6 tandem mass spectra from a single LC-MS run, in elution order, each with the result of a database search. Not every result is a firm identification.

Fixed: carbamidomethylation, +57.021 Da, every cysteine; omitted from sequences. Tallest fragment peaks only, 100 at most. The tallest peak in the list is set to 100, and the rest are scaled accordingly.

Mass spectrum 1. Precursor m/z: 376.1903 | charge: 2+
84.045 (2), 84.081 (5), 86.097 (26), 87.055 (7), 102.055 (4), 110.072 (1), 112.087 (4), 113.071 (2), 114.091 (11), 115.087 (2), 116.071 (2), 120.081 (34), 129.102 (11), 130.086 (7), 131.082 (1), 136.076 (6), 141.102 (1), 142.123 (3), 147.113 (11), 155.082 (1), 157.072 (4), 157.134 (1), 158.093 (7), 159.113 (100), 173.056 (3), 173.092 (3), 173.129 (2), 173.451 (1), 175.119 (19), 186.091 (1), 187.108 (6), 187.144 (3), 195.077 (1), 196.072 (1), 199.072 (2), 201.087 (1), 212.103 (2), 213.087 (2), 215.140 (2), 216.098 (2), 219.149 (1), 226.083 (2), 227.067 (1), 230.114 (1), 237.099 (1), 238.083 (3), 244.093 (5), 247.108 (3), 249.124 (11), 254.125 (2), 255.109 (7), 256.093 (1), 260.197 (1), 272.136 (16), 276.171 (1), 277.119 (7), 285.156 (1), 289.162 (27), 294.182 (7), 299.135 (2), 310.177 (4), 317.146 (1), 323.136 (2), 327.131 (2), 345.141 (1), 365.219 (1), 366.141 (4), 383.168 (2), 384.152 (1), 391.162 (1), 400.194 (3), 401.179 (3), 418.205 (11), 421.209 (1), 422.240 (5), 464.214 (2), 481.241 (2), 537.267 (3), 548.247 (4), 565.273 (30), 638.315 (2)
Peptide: SVGDAFR [very low]
Observed mass: 750.366 Da
Interpreted peaks: [(112.087, "Imm-R-NH3"), (120.081, "Imm-F"), (158.093, "y1-NH3"), (159.113, "a2"), (173.056, "GD internal"), (175.119, "y1"), (187.108, "b2"), (244.093, "GDA internal"), (391.162, "GDAF internal"), (548.247, "y5-NH3"), (565.273, "y5")]

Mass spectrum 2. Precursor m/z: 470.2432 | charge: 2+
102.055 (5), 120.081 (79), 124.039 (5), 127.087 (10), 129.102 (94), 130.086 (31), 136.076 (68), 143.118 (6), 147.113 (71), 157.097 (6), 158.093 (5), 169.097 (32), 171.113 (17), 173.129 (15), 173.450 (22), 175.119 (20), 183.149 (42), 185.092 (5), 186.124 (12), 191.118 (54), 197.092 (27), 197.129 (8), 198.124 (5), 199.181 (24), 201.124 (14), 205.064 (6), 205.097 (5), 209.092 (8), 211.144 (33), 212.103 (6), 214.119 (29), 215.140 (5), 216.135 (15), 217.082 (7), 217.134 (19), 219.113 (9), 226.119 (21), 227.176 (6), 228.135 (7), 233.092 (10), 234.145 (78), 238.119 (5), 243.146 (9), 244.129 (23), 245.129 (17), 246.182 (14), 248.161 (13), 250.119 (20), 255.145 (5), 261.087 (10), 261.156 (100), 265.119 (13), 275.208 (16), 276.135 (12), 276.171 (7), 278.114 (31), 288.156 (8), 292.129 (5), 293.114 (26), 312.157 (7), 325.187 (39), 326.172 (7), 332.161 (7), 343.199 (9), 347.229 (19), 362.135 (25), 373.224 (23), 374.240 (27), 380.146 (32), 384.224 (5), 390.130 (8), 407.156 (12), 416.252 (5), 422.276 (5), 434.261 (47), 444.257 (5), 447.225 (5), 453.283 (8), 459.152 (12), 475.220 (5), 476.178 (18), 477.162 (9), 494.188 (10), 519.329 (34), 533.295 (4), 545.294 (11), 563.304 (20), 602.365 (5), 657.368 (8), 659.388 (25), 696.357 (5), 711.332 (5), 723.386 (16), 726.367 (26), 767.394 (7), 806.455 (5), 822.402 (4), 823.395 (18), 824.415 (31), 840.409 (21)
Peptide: VNYESISK [very high]
Chemical formula: C41H66N10O15; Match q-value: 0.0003; Protein match: Phenylalanine--tRNA ligase beta subunit (pheT, Q8RHB5); Observed mass: 938.472 Da
Interpreted peaks: [(102.055, "Imm-E"), (129.102, "y1-H2O"), (130.086, "y1-NH3"), (136.076, "Imm-Y"), (147.113, "y1"), (186.124, "a2"), (197.092, "b2-NH3"), (214.119, "b2"), (216.135, "y2-H2O"), (234.145, "y2"), (288.156, "SIS internal"), (347.229, "y3"), (362.135, "YES-H2O internal"), (380.146, "YES internal"), (407.156, "NYE internal"), (416.252, "y4-H2O"), (434.261, "y4"), (494.188, "NYES internal"), (545.294, "y5-H2O"), (563.304, "y5"), (726.367, "y6"), (822.402, "y7-H2O"), (840.409, "y7")]

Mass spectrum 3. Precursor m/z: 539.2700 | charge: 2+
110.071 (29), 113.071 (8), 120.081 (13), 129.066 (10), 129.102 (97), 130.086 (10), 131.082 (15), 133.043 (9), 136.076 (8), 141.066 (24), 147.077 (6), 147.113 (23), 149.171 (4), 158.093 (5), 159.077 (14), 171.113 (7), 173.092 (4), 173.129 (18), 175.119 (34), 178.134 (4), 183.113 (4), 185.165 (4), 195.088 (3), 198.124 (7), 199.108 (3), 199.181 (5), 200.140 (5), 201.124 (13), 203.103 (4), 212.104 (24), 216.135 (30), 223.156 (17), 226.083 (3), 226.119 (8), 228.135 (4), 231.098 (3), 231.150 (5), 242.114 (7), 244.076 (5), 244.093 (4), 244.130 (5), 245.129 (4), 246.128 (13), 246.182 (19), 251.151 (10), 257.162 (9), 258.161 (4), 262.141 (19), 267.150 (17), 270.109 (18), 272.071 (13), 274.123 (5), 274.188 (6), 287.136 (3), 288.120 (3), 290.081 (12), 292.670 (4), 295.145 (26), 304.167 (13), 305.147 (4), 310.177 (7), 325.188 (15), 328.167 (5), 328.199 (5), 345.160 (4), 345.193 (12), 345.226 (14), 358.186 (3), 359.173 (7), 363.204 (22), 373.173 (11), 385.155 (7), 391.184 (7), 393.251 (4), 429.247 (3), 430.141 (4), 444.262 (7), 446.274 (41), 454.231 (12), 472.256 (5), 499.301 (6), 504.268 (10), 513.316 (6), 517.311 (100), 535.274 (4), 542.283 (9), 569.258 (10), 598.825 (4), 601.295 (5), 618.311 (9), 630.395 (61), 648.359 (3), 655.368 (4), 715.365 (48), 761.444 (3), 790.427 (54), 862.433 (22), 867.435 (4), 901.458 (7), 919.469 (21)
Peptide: GTECLATAVR [very high]
Chemical formula: C43H76N14O16S; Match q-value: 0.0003; Protein match: DUF1385 domain-containing protein (HMPREF0397_0943, D5RCK8); Observed mass: 1076.525 Da
Interpreted peaks: [(131.082, "a2"), (133.043, "Imm-C(cam)"), (141.066, "b2-H2O"), (158.093, "y1-NH3"), (159.077, "b2"), (175.119, "y1"), (226.119, "ATA-H2O internal"), (244.130, "ATA internal"), (257.162, "y2-NH3"), (270.109, "b3-H2O"), (274.188, "y2"), (288.120, "b3"), (328.199, "y3-NH3"), (345.160, "CLA internal"), (345.226, "y3"), (429.247, "y4-NH3"), (430.141, "b4-H2O"), (446.274, "y4"), (499.301, "y5-H2O"), (517.311, "y5"), (630.395, "y6"), (790.427, "y7"), (901.458, "y8-H2O"), (919.469, "y8")]

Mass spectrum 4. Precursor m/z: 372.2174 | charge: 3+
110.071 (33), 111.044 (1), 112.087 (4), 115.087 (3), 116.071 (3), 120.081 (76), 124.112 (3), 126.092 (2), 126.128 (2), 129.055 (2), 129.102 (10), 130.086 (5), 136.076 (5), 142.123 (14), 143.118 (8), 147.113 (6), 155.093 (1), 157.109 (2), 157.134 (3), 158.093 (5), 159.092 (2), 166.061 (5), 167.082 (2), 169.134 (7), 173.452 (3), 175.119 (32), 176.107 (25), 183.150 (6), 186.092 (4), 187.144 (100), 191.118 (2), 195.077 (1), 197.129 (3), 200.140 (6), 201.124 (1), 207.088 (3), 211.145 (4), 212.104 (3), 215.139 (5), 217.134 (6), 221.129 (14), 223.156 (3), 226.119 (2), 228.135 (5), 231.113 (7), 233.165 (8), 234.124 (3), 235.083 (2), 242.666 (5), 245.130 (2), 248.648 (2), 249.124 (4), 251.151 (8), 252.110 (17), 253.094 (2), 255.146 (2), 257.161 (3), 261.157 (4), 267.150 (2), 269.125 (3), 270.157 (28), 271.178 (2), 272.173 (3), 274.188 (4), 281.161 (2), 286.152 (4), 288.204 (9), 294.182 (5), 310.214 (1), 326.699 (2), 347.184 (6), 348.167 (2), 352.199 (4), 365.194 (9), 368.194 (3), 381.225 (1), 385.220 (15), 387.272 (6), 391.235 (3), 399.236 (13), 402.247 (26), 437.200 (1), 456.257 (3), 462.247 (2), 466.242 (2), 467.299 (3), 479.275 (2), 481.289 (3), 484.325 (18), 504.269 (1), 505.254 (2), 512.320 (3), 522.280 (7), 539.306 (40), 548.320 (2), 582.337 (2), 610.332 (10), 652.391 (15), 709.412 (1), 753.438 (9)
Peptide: TIFTIHNLR [very high]
Chemical formula: C51H83N15O13; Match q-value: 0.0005; Protein match: Glycogen synthase (glgA, Q8RF65); Observed mass: 1113.630 Da
Interpreted peaks: [(110.071, "Imm-H"), (112.087, "Imm-R-NH3"), (120.081, "Imm-F"), (157.109, "y1-H2O"), (158.093, "y1-NH3"), (175.119, "y1"), (187.144, "a2"), (197.129, "b2-H2O"), (200.140, "NL-CO internal"), (215.139, "b2"), (221.129, "FT-CO internal"), (223.156, "IH-CO internal"), (228.135, "NL internal"), (231.113, "FT-H2O internal"), (249.124, "FT internal"), (251.151, "IH internal"), (252.110, "HN internal"), (270.157, "y4(2+)"), (271.178, "y2-NH3"), (288.204, "y2"), (326.699, "y5(2+)"), (352.199, "TIH internal"), (365.194, "IHN internal"), (385.220, "y3-NH3"), (402.247, "y3"), (466.242, "TIHN internal"), (522.280, "y4-NH3"), (539.306, "y4"), (652.391, "y5"), (753.438, "y6")]

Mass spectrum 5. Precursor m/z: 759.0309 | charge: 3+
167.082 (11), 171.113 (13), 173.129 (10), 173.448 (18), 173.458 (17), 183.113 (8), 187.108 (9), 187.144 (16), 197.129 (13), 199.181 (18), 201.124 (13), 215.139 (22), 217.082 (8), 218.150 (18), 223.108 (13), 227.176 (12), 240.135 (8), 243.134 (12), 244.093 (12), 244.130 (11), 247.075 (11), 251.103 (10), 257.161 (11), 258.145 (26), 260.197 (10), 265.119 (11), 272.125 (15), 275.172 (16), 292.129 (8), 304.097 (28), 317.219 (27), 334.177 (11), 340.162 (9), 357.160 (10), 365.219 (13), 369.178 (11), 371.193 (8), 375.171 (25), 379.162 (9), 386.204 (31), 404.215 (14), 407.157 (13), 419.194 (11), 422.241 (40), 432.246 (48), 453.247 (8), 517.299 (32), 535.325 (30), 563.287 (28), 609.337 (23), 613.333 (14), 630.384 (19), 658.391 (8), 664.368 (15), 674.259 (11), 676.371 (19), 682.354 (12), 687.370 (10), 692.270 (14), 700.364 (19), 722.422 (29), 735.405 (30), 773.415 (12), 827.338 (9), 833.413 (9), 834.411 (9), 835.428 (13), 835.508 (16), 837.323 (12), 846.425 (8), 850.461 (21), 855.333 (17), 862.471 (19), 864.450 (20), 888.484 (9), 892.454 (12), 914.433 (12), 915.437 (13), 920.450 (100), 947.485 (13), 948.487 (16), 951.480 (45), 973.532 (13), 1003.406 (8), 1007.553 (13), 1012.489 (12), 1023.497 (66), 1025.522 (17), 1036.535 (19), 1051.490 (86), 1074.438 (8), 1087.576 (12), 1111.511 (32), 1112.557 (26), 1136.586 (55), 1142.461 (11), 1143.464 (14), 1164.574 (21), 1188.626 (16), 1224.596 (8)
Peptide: IRDVESYGMLCSEAELGFAK [very high]
Chemical formula: C98H155N25O33S2; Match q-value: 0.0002; Protein match: Phenylalanine--tRNA ligase beta subunit (pheT, D5RE82); Observed mass: 2274.071 Da
Interpreted peaks: [(183.113, "y3(2+)"), (201.124, "y2-NH3"), (218.150, "y2"), (365.219, "y3"), (371.193, "AELG internal"), (422.241, "y4"), (535.325, "y5"), (613.333, "b5"), (664.368, "y6"), (682.354, "b6-H2O"), (700.364, "b6"), (735.405, "y7"), (864.450, "y8"), (892.454, "a8"), (920.450, "b8"), (951.480, "y9"), (1023.497, "a9"), (1051.490, "b9"), (1111.511, "y10"), (1136.586, "a10"), (1164.574, "b10"), (1224.596, "y11")]
Probable second peptide in the scan: IGVTTHLIGDEVDAGYIIEQK [z=3] - b2 171.113, y2 275.172, y3 404.215, y4 517.299, b6 609.337, y5 630.384, b7 722.422, b8 835.508, b10 1007.553, y9 1036.535

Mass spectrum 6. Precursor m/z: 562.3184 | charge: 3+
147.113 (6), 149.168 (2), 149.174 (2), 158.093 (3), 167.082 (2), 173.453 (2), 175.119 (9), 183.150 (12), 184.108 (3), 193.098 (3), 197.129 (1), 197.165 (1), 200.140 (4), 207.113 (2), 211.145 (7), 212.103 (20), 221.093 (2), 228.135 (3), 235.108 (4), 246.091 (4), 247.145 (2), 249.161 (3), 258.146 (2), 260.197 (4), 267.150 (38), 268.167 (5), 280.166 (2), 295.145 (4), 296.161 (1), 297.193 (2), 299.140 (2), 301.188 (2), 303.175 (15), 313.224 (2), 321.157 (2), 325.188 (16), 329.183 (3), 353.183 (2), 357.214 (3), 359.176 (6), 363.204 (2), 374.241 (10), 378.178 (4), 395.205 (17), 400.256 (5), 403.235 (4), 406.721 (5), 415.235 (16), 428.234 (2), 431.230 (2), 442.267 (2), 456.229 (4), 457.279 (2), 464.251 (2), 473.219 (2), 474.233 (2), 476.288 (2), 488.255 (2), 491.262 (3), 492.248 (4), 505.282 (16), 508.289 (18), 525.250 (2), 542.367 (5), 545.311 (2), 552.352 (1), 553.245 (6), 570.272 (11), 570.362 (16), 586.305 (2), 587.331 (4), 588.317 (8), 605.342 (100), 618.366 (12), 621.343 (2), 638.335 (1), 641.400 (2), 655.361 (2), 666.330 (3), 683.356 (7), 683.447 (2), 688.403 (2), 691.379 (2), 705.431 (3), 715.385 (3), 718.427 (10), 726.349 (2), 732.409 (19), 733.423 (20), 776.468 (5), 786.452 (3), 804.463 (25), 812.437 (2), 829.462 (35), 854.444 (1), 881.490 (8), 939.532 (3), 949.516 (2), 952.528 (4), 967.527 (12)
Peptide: KLASGIYAYLPLGYR [very high]
Chemical formula: C81H125N19O20; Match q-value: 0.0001; Protein match: Proline--tRNA ligase (proS, Q8RIE2); Observed mass: 1683.933 Da
Interpreted peaks: [(158.093, "y1-NH3"), (175.119, "y1"), (183.150, "LP-CO internal"), (193.098, "GY-CO internal"), (207.113, "YA-CO internal"), (211.145, "LP internal"), (221.093, "GY internal"), (235.108, "YA internal"), (258.146, "SGI internal"), (268.167, "PLG internal"), (303.175, "y5(2+)"), (313.224, "b3"), (321.157, "y2-NH3"), (329.183, "LASG internal"), (378.178, "y3-NH3"), (395.205, "y3"), (400.256, "b4"), (431.230, "PLGY internal"), (457.279, "b5"), (491.262, "y4-NH3"), (508.289, "y4"), (542.367, "a6"), (552.352, "b6-H2O"), (570.362, "b6"), (588.317, "y5-NH3"), (605.342, "y5"), (705.431, "a7"), (718.427, "y6"), (733.423, "b7"), (776.468, "a8"), (786.452, "b8-H2O"), (804.463, "b8"), (881.490, "y7"), (939.532, "a9"), (949.516, "b9-H2O"), (952.528, "y8"), (967.527, "b9")]

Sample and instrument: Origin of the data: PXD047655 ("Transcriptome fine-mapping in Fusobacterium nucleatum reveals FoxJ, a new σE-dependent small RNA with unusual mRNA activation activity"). Source species: Fusobacterium nucleatum subsp. nucleatum ATCC 23726. Sample details: strain: ATCC 23726; material: cells; genome: NZ_CP028109.1. The proteins were cleaved with trypsin. MS instrument: Orbitrap Fusion | fragmentation: HCD.